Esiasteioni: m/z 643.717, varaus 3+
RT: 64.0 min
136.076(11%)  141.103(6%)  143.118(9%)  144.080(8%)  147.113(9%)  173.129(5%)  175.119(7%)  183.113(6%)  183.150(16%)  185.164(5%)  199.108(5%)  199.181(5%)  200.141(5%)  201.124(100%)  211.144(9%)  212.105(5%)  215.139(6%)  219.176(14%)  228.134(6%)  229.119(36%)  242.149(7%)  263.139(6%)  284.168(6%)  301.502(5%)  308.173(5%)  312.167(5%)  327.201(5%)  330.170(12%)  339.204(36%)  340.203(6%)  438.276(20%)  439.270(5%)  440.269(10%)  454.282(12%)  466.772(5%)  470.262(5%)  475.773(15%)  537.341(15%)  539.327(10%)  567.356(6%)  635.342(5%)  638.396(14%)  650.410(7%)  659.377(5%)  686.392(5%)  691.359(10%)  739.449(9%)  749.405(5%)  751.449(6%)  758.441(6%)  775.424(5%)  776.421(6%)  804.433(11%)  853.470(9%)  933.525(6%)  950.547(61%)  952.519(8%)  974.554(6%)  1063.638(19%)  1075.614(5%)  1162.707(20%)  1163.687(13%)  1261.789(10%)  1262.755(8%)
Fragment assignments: y1 at 147.113 | internal-PL-CO at 183.150 | internal-TP at 199.108 | internal-QV-CO at 200.141 | a2 at 201.124 | internal-PL at 211.144 | internal-PN at 212.105 | internal-IT at 215.139 | internal-QV at 228.134 | b2 at 229.119 | internal-LQ at 242.149 | internal-LH[+57.0215] at 308.173 | b3 at 330.170 | internal-PLQ at 339.204 | internal-PLQV at 438.276 | y3 at 454.282 | y8-H2O++ at 466.772 | y8++ at 475.773 | internal-PLQVV at 537.341 | y4 at 567.356 | y5 at 638.396 | internal-PNTALH[+57.0215] at 691.359 | y6 at 739.449 | b7-H2O at 749.405 | y8-NH3 at 933.525 | y8 at 950.547 | y9 at 1063.638 | y10 at 1162.707
Proposed sequence: DITPLQVVLPNTALH[+57.0215]LK (moderate)

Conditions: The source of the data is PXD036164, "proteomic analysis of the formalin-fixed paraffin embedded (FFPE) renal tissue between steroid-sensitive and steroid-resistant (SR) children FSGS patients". Sample source (organism): Homo sapiens. Sample details: material: kidney biopsy, formalin-fixed paraffin-embedded; clinical group: focal segmental glomerulosclerosis (children). Protein digestion was performed with trypsin. Spectra were acquired by HCD fragmentation; the instrument was Q Exactive HF.